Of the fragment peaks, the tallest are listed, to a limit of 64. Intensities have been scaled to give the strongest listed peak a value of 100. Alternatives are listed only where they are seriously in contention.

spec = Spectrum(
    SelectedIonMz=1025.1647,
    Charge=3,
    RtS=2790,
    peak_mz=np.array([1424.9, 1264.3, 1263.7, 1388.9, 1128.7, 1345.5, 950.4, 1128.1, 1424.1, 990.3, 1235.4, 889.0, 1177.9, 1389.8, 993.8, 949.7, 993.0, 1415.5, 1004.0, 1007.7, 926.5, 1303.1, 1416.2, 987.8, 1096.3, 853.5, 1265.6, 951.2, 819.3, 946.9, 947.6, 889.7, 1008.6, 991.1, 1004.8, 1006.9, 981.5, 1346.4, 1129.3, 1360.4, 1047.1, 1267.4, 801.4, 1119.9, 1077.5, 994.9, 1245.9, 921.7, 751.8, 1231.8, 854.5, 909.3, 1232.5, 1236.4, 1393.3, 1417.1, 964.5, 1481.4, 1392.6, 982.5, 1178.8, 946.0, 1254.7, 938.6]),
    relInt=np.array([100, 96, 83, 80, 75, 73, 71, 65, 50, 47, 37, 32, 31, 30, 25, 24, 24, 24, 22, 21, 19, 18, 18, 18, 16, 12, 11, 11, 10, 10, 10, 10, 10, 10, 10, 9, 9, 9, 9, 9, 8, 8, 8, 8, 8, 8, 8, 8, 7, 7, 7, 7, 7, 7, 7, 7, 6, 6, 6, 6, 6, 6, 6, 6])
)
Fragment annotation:
921.7: y9
853.5: y16++
889.0: y17++
946.9: y18++
990.3: y19++
1128.1: y21++
1177.9: y22++
1235.4: y23++
1263.7: y24++
1345.5: y25++
1388.9: y26++
926.5: y26+++
1424.1: y27++
987.8: y28+++
819.3: b8
1254.7: y24-H2O++
801.4: b8-H2O
964.5: b9-H2O
Best match: ILASYGDVYISDAFGTAHRDSATM(+15.99)TGIPK (98%)
Share of listed intensity explained: 42%; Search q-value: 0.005

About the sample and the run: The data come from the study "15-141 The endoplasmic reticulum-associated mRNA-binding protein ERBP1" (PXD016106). The analysed material came from Trypanosoma brucei. The study characterises the Trypanosoma brucei ER-associated mRNA-binding protein ERBP1. Proteins co-purifying with TAP-tagged ERBP1 from bloodstream-form cells were identified by LC-MS in three independent experiments, with TAP-GFP cell lines as control. The sample: material: bloodstream-form cells, affinity-purified protein complexes; extract: tandem affinity purification eluate. The proteins were cleaved with trypsin. Instrument: LTQ Orbitrap (fragmentation by CID). Fragment tolerance: 0.5 m/z.